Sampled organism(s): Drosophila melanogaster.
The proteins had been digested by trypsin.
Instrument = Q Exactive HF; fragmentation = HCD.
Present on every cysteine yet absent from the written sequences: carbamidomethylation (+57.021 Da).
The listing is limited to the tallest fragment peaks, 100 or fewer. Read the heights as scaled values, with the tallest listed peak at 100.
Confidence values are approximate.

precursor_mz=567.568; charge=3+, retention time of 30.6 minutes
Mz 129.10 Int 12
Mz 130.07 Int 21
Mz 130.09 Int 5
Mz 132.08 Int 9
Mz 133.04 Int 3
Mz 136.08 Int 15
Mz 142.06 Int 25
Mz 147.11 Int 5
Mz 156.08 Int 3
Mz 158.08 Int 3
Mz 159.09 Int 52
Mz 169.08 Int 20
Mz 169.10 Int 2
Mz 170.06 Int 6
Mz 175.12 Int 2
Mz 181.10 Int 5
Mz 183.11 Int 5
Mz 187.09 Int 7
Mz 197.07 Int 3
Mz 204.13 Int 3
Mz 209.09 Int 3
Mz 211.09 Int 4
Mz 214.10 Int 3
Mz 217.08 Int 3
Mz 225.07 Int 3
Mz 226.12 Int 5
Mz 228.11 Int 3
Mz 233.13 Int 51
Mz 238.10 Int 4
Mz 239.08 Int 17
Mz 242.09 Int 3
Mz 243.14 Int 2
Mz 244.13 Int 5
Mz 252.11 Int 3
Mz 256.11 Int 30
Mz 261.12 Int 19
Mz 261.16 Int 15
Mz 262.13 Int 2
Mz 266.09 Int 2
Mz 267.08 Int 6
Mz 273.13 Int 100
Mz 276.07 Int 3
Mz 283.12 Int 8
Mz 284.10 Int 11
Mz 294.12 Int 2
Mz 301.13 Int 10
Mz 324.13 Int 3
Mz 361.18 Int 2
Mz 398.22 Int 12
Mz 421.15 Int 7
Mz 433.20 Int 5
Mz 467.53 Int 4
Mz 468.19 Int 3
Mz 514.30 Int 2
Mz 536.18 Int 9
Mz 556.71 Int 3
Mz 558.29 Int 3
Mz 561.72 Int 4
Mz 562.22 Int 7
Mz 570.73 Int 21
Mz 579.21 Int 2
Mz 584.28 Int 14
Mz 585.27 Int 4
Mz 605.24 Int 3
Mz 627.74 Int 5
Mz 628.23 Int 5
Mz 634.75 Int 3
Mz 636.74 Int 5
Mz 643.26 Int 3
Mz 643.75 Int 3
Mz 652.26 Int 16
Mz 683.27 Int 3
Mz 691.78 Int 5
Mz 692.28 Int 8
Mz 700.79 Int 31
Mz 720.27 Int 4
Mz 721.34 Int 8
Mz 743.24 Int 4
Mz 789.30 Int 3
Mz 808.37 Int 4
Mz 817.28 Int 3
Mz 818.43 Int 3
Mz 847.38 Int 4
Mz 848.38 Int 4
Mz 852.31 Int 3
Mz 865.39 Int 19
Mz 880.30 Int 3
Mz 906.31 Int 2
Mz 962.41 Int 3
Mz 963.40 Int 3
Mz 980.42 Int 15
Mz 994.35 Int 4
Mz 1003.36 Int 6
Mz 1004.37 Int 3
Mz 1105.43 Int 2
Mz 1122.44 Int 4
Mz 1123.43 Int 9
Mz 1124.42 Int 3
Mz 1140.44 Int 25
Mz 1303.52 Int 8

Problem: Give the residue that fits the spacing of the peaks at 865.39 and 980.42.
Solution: Measured gap 115.03 versus residue mass 115.03: a match to aspartate (D).

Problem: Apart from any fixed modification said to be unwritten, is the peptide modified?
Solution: No, none.

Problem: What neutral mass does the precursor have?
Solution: 1699.682 Da, i.e. (m/z − 1.00728) × 3.

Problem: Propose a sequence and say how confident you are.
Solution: NWPYCDGSHGEHNK (0.99)

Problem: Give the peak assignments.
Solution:
* 129.10 = y1-H2O
* 130.09 = y1-NH3
* 133.04 = imm C(cam)
* 136.08 = imm Y
* 147.11 = y1
* 159.09 = imm W
* 233.13 = int PY-CO
* 243.14 = y2-H2O
* 244.13 = y2-NH3
* 252.11 = int HN
* 261.12 = int PY
* 261.16 = y2
* 273.13 = a2
* 276.07 = int CD
* 283.12 = b2-H2O
* 284.10 = b2-NH3
* 301.13 = b2
* 324.13 = int HGE
* 361.18 = y6++
* 398.22 = y3
* 421.15 = int PYC
* 433.20 = y8++
* 467.53 = y12+++
* 536.18 = int PYCD
* 561.72 = y10-H2O++
* 562.22 = y10-NH3++
* 570.73 = y10++
* 579.21 = b10-NH3++
* 584.28 = y5
* 643.26 = y11-H2O++
* 643.75 = y11-NH3++
* 652.26 = y11++
* 691.78 = y12-H2O++
* 692.28 = y12-NH3++
* 700.79 = y12++
* 721.34 = y6
* 808.37 = y7
* 847.38 = y8-H2O
* 848.38 = y8-NH3
* 865.39 = y8
* 962.41 = y9-H2O
* 963.40 = y9-NH3
* 980.42 = y9
* 1122.44 = y10-H2O
* 1123.43 = y10-NH3
* 1140.44 = y10
* 1303.52 = y11